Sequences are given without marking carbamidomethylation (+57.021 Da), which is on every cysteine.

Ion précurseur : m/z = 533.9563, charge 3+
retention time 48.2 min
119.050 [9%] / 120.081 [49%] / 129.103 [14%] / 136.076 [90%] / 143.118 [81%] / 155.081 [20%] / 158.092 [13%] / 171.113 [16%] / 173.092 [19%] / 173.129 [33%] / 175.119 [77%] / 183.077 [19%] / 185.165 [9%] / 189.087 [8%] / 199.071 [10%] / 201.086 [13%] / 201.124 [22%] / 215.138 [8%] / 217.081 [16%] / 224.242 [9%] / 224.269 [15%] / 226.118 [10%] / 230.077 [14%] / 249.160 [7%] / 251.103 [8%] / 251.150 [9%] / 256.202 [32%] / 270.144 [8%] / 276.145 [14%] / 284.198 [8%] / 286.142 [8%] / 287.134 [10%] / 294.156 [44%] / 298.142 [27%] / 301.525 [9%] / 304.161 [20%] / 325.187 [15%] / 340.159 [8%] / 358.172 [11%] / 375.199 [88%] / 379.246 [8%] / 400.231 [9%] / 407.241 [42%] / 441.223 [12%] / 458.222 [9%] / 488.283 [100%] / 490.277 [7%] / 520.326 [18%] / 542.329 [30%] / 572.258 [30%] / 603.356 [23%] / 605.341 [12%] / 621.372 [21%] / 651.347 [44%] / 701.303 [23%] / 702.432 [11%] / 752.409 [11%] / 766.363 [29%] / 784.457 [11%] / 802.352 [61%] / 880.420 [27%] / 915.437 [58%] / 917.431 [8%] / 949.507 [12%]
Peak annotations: 129.103 = a2, 136.076 = Y immonium, 158.092 = y1-NH3, 173.129 = int(TV-CO), 175.119 = y1, 201.124 = int(TV), 215.138 = int(IT), 230.077 = int(ND), 251.150 = int(HI), 276.145 = b3-H2O, 287.134 = y2-NH3, 294.156 = b3, 304.161 = y2, 358.172 = y3-NH3, 375.199 = y3, 379.246 = a4, 407.241 = b4, 488.283 = y4, 520.326 = b5, 603.356 = b6-H2O, 621.372 = b6, 651.347 = y5, 702.432 = b7-H2O, 880.420 = y7, 949.507 = b9
Peptide candidates:
1. GVHIITVNDYLAER, probability 50%
2. GVHLITVNDYLAER, probability 50%
I/L variants: identical fragment masses.
Likely interfering peptide: EAGLDTVLTEMHER, 3+, precursor 534.26. Ions: 201.086 = b2, 441.223 = y3, 572.258 = y4, 701.303 = y5, 802.352 = y6, 915.437 = y7

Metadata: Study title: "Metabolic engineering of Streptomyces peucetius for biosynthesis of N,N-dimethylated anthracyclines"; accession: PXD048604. The sample analysed here came from Streptomyces peucetius subsp. caesius. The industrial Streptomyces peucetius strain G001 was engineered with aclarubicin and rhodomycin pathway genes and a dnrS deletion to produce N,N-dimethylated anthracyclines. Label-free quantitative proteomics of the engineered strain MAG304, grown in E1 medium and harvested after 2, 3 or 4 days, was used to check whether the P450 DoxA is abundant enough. Enzyme: trypsin. Spectra from Q Exactive HF, fragmentation method HCD.